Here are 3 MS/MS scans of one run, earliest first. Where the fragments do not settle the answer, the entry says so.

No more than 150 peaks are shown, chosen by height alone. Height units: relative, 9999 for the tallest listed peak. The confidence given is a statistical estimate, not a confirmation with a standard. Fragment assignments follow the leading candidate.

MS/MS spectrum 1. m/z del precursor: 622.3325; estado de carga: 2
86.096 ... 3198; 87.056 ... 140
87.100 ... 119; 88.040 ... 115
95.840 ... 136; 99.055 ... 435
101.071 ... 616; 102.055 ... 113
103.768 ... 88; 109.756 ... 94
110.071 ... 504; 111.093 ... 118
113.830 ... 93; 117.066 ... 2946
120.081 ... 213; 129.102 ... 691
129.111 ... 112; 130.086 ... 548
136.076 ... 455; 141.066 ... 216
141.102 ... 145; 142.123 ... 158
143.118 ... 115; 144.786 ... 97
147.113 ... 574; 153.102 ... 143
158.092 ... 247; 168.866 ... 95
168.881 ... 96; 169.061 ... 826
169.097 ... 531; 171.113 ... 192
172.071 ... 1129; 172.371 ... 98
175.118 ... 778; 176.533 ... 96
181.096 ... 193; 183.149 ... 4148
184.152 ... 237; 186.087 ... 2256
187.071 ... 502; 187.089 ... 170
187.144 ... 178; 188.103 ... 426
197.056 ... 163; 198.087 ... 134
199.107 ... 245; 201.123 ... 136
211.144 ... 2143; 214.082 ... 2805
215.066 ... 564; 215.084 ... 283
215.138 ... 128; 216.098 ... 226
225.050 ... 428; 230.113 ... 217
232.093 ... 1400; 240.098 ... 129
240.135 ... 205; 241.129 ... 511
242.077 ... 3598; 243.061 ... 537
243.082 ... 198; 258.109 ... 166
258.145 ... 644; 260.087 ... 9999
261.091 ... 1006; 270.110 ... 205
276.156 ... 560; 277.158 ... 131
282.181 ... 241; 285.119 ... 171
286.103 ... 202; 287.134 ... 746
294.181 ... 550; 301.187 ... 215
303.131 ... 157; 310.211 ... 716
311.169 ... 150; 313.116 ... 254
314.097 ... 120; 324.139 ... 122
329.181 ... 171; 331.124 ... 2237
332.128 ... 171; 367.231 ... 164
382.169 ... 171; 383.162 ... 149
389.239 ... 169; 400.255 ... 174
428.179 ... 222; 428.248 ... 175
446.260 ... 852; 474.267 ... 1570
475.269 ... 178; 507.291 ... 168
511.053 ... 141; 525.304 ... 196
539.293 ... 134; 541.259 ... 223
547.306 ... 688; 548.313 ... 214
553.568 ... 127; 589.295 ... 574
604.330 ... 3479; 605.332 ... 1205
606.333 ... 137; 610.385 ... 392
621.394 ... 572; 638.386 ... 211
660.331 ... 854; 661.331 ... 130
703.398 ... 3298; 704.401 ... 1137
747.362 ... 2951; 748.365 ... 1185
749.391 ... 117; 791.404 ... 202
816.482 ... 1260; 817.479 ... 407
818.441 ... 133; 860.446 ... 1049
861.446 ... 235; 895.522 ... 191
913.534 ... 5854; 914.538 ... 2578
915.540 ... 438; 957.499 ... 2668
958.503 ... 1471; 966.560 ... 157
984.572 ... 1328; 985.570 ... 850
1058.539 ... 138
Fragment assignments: {"147.113": "y1", "276.156": "y2", "389.239": "y3", "446.260": "y4", "547.306": "y5", "604.330": "y6", "703.398": "y7", "816.482": "y8", "913.534": "y9", "984.572": "y10", "260.087": "b2", "331.124": "b3", "428.179": "b4", "541.259": "b5", "129.102": "y1-H2O", "130.086": "y1-NH3", "258.145": "y2-H2O", "428.248": "y4-H2O", "895.522": "y9-H2O", "966.560": "y10-H2O", "242.077": "b2-H2O", "313.116": "b3-H2O", "117.066": "a1", "232.093": "a2", "303.131": "a3", "141.102": "int AP-CO", "143.118": "int GI-CO", "169.097": "int AP", "171.113": "int GI", "183.149": "int PI-CO", "187.071": "int DA", "198.087": "int GTG-H2O", "211.144": "int PI", "216.098": "int GTG", "282.181": "int API", "310.211": "int PIV", "329.181": "int GTGI", "367.231": "int PIVG", "525.304": "int PIVGTG", "86.096": "immonium L/I", "88.040": "immonium D", "102.055": "immonium E", "87.100": "immonium L/I M+1", "184.152": "int PI-CO M+1", "243.082": "b2-H2O M+1", "261.091": "b2 M+1", "277.158": "y2 M+1", "332.128": "b3 M+1", "548.313": "y5 M+1", "605.332": "y6 M+1", "606.333": "y6 M+2", "704.401": "y7 M+1", "817.479": "y8 M+1", "914.538": "y9 M+1", "915.540": "y9 M+2", "985.570": "y10 M+1"}
Proposed peptides:
  [Carbamidomethyl]-SDAPIVGTGIEK 60%
  SD[Carbamidomethyl]APIVGTGIEK 10%
  anything else 30%
The site of the modification is ambiguous.
Neutral mass: 1242.650 Da

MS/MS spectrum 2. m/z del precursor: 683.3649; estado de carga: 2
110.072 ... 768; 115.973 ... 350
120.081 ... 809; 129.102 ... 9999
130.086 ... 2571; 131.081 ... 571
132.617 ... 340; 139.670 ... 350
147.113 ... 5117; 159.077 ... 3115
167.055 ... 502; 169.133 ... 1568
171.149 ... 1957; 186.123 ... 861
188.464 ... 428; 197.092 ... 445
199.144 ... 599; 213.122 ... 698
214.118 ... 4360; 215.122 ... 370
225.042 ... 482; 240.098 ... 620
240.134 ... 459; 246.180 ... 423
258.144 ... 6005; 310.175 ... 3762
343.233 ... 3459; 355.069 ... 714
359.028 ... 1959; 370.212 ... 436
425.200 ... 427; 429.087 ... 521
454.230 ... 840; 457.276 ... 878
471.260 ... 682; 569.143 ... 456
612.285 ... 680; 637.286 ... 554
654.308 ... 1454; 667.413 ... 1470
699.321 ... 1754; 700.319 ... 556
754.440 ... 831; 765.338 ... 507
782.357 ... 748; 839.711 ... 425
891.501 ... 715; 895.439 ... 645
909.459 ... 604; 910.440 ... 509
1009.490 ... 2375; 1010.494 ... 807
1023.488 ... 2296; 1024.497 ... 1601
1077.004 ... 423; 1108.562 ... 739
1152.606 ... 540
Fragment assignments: {"147.113": "y1", "246.180": "y2", "343.233": "y3", "457.276": "y4", "667.413": "y6", "754.440": "y7", "891.501": "y8", "1152.606": "y10", "214.118": "b2", "612.285": "b5", "699.321": "b6", "909.459": "b8", "1023.488": "b9", "130.086": "y1-NH3", "129.102": "a1", "186.123": "a2", "110.072": "immonium H", "120.081": "immonium F", "215.122": "b2 M+1", "700.319": "b6 M+1", "1024.497": "b9 M+1"}
Proposed peptides:
  [Carbamidomethyl]-VGFNHSPINPVK 65%
  anything else 35%
Neutral mass: 1364.715 Da

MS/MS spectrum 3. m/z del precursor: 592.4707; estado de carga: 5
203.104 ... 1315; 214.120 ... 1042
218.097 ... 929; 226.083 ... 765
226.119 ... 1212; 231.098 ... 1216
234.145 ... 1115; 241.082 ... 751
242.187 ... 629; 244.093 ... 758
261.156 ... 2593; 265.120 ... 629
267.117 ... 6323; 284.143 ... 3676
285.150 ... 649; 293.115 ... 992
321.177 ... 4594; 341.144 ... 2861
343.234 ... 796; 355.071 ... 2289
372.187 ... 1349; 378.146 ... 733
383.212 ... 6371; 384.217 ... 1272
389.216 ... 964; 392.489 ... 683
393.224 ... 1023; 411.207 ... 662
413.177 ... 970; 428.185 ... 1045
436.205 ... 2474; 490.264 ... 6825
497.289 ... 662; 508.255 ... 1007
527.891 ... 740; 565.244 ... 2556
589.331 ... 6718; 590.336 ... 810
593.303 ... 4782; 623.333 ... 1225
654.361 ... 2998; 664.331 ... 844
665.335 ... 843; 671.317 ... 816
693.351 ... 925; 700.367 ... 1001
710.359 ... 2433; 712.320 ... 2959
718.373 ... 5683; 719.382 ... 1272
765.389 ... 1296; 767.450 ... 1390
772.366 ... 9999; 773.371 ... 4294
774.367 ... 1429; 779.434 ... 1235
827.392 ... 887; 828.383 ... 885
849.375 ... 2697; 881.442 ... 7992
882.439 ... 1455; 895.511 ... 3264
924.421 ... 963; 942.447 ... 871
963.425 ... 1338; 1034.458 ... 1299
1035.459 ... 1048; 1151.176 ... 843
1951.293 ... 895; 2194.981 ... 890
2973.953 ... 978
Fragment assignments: {"234.145": "y2", "321.177": "y3", "436.205": "y4", "565.244": "y5", "712.320": "y6", "849.375": "y7", "963.425": "y8", "1034.458": "y9", "623.333": "b5", "710.359": "b6", "1035.459": "y9 M+1"}
Proposed peptides:
  KTQQHSPQDLSNEEATEANHFEDSSK with an M+1 precursor 90%
PTMs: none
Elemental formula: C121H185N37O50
Bond coverage: 10 of 25
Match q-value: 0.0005
Neutral mass: 2957.317 Da (M+1 peak)

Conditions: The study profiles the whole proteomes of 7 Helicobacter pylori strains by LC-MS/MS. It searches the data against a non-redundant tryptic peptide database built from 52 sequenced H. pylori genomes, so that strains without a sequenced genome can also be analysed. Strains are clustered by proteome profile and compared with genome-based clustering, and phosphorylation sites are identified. Experimental condition: organism: Helicobacter pylori. Proteolysis: trypsin.